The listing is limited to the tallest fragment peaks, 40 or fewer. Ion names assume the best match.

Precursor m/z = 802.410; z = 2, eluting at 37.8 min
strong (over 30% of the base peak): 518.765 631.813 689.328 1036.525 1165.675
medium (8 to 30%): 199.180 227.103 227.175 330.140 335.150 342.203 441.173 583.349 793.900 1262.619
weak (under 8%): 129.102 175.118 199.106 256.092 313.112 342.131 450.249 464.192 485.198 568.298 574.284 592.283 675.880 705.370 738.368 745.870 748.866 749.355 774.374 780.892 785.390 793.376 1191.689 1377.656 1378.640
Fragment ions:
y1+ +R: 175.118
y2+ +C(cam): 335.150
y3+ +E: 464.192
y4+ +K: 592.283
y5+ +L: 705.370
y8+ +PSF: 1036.525
y8++: 518.765
y10+ +PE: 1262.619
y10++: 631.813
y11+ +D: 1377.656
y11++: 689.328
y12++ +L: 745.870
b2+ +LL: 227.175
b3+ +D: 342.203
b5+ +PE: 568.298
a2+: 199.180
p-NH3++: 793.900
int(PE-CO): 199.106
int(PE): 227.103
int(DPE): 342.131
Possible sequences:
- LLDPEPSFLKEC(cam)R 99%
Modified residues: carbamidomethylation on C12; Formula: C71H114N18O22S; Theoretical neutral mass: 1602.8076 Da; Order not shown by the fragments: P4-E5, P6-F8

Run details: Sample details: run type: standard. Fragmentation type: HCD. Source: synthetic peptides.